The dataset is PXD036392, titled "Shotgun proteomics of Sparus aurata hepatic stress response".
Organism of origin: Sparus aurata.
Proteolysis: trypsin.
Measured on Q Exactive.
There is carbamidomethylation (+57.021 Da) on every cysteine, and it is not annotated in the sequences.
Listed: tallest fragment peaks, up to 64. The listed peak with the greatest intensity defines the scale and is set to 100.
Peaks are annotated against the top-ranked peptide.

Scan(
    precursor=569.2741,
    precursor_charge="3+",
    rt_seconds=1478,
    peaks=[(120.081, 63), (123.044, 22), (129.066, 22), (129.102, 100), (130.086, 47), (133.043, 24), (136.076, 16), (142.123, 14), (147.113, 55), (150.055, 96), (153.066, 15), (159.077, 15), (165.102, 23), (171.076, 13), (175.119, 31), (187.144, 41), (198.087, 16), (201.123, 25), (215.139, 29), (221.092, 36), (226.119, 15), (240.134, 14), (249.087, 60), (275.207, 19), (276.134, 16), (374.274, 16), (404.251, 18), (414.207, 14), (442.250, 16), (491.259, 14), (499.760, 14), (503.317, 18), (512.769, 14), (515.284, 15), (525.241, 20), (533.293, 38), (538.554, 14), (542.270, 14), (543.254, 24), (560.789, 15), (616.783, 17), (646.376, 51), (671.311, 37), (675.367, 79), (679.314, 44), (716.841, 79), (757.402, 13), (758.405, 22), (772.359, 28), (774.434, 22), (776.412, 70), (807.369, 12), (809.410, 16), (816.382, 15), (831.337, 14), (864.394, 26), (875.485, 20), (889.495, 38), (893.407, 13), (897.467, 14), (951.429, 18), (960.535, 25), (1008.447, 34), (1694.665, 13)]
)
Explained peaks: {"y1-H2O": 129.102, "y1-NH3": 130.086, "imm(C(cam))": 133.043, "y1": 147.113, "y4": 404.251, "b3": 414.207, "y5-H2O": 515.284, "b4-H2O": 525.241, "y5": 533.293, "int. RQEQ": 542.270, "b4": 543.254, "y6": 646.376, "b5": 671.311, "y7-NH3": 757.402, "y7": 774.434, "b6": 831.337, "y8": 875.485}
Best hit: ERQEQCTQLEASVK (90%)
Elemental formula: C68H116N22O27S; Bonds covered: 9 of 13; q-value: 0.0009; Protein: Early endosome antigen 1 (EEA1, A0A671X967); Organism: Sparus aurata; Stretches of unproven order: E1-Q3, A11-V13
Another precursor seems to contribute: MGSGGAGGQFDR (2+), giving y1 175.119, y6 679.314, y9 864.394, y10 951.429, y11 1008.447